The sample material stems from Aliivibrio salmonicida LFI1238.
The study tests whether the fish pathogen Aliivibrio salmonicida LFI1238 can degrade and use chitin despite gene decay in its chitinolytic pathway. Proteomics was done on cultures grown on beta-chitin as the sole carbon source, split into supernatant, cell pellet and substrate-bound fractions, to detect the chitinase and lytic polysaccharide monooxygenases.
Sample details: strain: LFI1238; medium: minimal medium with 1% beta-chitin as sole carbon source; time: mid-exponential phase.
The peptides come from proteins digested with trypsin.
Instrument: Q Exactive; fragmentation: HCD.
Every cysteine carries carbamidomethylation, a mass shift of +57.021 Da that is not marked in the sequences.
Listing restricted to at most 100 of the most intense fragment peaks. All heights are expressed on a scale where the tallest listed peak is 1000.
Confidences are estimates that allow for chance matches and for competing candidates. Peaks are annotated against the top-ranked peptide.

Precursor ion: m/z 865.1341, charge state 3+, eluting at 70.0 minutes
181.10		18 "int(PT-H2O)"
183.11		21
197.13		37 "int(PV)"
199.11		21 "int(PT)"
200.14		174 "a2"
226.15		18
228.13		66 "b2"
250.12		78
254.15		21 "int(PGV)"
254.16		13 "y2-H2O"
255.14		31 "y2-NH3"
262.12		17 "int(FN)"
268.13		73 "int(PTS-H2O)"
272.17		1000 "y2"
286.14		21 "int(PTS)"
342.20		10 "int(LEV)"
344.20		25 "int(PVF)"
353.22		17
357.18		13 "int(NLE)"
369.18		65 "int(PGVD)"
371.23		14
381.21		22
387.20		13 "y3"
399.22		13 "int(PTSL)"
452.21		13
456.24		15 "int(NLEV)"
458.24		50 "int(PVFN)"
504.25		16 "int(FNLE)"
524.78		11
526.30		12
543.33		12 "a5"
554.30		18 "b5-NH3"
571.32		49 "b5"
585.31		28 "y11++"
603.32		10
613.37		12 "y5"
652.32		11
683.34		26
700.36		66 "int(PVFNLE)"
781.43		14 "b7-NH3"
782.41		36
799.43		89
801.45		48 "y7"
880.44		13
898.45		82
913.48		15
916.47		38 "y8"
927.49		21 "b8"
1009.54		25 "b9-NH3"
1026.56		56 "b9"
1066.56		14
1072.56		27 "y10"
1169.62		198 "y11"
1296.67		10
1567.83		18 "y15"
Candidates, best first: {"NIPVFNLEVPTSLPGVDTSILDPR": "very likely, 90%"}
Elemental formula: C117H189N29O37
Error: +0.2 ppm
Intensity explained: 82%
From protein: Phosphoenolpyruvate carboxykinase (ATP) (pckA, B6EGP7)
Protein's organism: Aliivibrio salmonicida